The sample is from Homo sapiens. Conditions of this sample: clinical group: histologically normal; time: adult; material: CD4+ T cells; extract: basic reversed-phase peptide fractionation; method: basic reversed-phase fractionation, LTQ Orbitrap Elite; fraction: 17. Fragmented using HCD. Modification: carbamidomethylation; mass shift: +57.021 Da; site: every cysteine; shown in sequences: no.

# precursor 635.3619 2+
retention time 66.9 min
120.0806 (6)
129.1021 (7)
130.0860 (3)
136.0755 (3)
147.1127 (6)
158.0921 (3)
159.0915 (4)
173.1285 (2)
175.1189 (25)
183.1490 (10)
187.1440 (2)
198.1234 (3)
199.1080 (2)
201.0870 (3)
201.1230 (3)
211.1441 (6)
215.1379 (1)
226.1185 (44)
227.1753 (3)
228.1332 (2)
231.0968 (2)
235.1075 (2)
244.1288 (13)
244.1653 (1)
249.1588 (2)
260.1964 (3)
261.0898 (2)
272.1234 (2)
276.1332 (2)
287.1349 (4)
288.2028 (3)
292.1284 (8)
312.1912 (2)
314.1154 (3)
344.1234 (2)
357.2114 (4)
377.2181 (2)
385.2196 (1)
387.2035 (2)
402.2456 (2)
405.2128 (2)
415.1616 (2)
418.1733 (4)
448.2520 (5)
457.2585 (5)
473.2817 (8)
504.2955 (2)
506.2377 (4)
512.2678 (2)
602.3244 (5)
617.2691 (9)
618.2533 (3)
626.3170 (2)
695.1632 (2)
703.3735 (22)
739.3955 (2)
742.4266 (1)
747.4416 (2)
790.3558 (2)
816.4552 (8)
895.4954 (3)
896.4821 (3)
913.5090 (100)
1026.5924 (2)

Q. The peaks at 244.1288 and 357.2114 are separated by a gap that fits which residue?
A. The residue mass of leucine or isoleucine (L/I) is 113.0841, which matches the gap of 113.0826.

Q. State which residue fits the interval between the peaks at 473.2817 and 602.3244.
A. Delta = 129.0427; match: glutamate (E) (residue mass 129.0426).

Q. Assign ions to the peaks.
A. 175.12 [y1], 288.20 [y2], 402.25 [y3], 473.28 [y4], 602.32 [y5], 703.37 [y6], 816.46 [y7], 913.51 [y8], 457.26 [y8(2+)], 1026.59 [y9], 244.13 [b2], 357.21 [b3], 158.09 [y1-NH3], 385.22 [y3-NH3], 895.50 [y8-H2O], 896.48 [y8-NH3], 448.25 [y8-H2O(2+)], 226.12 [b2-H2O], 183.15 [int(LP-CO)], 187.14 [int(LT-CO)], 201.09 [int(EA)], 211.14 [int(LP)], 215.14 [int(LT)], 227.18 [int(LL)], 228.13 [int(NL)], 231.10 [int(TE)], 312.19 [int(PLT)], 512.27 [int(PLTEA)], 626.32 [int(PLTEAN)]

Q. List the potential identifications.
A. (+43.01)-SLLPLTEANLR
Reliability: 99%
Close rivals: none found